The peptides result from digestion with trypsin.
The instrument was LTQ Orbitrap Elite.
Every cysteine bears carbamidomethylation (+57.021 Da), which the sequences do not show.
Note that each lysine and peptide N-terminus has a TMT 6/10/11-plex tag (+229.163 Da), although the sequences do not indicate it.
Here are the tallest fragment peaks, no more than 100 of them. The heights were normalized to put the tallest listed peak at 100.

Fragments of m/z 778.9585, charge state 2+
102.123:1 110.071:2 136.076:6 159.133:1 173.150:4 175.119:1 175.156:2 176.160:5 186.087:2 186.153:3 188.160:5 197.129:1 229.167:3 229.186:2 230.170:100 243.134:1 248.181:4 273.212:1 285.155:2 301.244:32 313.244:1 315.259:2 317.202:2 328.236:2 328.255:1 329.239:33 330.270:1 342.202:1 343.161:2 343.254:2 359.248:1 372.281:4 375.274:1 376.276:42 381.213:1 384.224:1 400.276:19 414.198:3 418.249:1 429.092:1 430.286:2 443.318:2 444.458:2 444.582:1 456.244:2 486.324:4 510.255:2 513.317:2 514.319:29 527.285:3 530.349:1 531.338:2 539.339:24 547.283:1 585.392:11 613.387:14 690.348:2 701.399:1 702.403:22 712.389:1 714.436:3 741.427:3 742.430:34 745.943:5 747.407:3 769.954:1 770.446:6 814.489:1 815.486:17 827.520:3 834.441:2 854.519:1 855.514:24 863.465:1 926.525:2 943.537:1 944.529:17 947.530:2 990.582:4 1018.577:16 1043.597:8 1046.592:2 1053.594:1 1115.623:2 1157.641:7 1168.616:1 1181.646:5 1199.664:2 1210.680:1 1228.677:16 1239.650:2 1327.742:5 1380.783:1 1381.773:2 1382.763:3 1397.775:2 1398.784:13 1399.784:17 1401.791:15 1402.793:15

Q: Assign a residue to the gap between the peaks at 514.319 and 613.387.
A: That is a gap of 99.068, so it matches valine (V) (residue mass 99.068).

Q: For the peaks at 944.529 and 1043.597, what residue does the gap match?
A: Taking the difference yields 99.068, in agreement with valine (V), residue mass 99.068.

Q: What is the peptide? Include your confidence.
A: VANVELYYK 0.99

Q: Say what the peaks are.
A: 136.076 is imm(Y), 186.087 is int. AN, 230.170 is intact tag, 243.134 is int. EL, 285.155 is int. ANV, 301.244 is a1, 329.239 is b1, 342.202 is int. VEL, 343.161 is int. NVE, 359.248 is y1-NH3, 372.281 is a2, 376.276 is y1, 400.276 is b2, 414.198 is int. ANVE, 456.244 is int. NVEL, 486.324 is a3, 514.319 is b3, 539.339 is y2, 585.392 is a4, 613.387 is b4, 702.403 is y3, 714.436 is a5, 742.430 is b5, 769.954 is prec-H2O++, 770.446 is prec-NH3++, 815.486 is y4, 827.520 is a6, 855.514 is b6, 926.525 is y5-H2O, 944.529 is y5, 990.582 is a7, 1018.577 is b7, 1043.597 is y6, 1157.641 is y7, 1181.646 is b8, 1228.677 is y8

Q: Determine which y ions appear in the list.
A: y1, y2, y3, y4, y5, y6, y7 and y8.